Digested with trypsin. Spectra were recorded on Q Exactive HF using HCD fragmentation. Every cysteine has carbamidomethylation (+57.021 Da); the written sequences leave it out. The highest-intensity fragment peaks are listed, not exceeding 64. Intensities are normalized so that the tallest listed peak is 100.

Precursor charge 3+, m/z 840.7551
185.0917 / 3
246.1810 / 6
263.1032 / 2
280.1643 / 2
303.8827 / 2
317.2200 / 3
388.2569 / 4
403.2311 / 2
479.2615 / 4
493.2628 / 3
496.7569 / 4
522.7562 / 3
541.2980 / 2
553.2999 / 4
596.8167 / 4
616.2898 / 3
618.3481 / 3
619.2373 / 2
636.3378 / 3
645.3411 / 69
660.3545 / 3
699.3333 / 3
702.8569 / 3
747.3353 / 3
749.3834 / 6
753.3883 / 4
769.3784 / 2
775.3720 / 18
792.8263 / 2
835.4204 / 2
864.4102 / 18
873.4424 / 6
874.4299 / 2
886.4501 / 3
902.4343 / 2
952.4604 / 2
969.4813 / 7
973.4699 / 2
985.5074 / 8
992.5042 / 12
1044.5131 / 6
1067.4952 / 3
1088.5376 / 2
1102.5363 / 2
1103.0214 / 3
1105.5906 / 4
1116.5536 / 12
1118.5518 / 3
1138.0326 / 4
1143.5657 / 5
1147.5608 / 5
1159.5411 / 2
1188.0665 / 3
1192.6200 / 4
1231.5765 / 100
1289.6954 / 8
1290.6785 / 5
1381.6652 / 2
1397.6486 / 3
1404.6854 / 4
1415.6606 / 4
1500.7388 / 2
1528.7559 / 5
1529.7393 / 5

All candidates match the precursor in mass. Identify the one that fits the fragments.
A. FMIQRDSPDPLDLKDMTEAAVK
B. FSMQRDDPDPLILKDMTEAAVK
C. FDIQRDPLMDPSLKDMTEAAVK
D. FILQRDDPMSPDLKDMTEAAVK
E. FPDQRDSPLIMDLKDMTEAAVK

Option: C; peptide: FDIQRDPLMDPSLKDMTEAAVK. How many b and y ions match? 15 for A, 16 for B, 30 for C, 21 for D and 15 for E.

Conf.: 99%
Matched peaks: 185.09 (internal PS), 246.18 (y2), 263.10 (b2), 317.22 (y3), 388.26 (y4), 493.26 (b8²⁺), 496.76 (y9²⁺), 541.30 (internal PSLKD), 553.30 (y10²⁺), 596.82 (y11²⁺), 616.29 (b10²⁺), 618.35 (y6), 636.34 (y12-H2O²⁺), 645.34 (y12²⁺), 660.35 (b5), 699.33 (b12-H2O²⁺), 702.86 (y13²⁺), 749.38 (y7), 753.39 (y20³⁺), 775.37 (b6), 864.41 (y8), 873.44 (y16²⁺), 886.45 (b15²⁺), 985.51 (b8), 992.50 (y9), 1102.54 (b19²⁺), 1105.59 (y10), 1116.55 (b9), 1138.03 (b20²⁺), 1192.62 (y11), 1231.58 (b10), 1289.70 (y12), 1397.65 (b12-H2O), 1404.69 (y13), 1415.66 (b12), 1528.76 (b13)